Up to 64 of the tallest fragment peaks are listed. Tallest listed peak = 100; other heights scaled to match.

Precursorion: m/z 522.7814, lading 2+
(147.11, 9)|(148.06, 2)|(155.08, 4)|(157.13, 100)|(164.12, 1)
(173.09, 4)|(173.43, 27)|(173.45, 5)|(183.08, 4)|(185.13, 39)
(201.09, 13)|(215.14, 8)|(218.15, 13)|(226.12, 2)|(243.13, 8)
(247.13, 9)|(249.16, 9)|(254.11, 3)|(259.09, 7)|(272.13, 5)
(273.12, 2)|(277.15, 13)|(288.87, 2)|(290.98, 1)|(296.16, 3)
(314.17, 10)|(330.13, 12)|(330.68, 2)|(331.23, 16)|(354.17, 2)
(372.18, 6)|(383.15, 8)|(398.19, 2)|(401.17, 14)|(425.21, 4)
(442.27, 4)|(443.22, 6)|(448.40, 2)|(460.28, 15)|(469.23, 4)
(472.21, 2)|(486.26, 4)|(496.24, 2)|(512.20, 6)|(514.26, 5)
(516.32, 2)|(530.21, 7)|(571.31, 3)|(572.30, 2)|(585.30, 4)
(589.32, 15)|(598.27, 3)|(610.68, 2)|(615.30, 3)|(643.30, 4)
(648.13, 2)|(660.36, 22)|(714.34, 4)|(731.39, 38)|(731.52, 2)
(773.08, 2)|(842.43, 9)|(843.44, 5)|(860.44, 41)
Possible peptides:
  ALEAAEELAK (99%)
Mods: none; Chemical formula: C45H77N11O17; Monoisotopic mass: 1043.5499 Da; Bond coverage: 8 of 9; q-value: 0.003; Protein: Transketolase, central and C-terminal (Sedoheptulose-7-phosphate:D-glyceraldehyde-3-phosphate glycolaldehydetransferase) (tkt', Q185J5)
Explained peaks: a2 157.13, y8 860.44, b2 185.13, y7 731.39, y6 660.36, y3 331.23, y4 460.28, y5 589.32, int(EAAE) 401.17, y2 218.15, int(EA) 201.09, int(AEE) 330.13, b3 314.17, y8-H2O 842.43, y1 147.11, int(LE) 243.13, int(LE-CO) 215.14, int(EE) 259.09, int(EEL) 372.18, int(AEEL) 443.22, int(EAA) 272.13, b7 714.34, int(EA-H2O) 183.08, int(EA-CO) 173.09, y4-H2O 442.27, b6 585.30, y5-H2O 571.31, int(EAA-H2O) 254.11, b3-H2O 296.16, int(EEL-H2O) 354.17, y6++ 330.68

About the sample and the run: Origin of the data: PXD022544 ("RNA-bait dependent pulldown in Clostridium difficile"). Sample: Clostridioides difficile 630. Experimental condition: strain: 630; material: cell lysate; extract: RNA-bait pull-down eluate (streptavidin beads). Peptides were generated by digestion with trypsin. Recorded with HCD fragmentation (instrument: Orbitrap Fusion).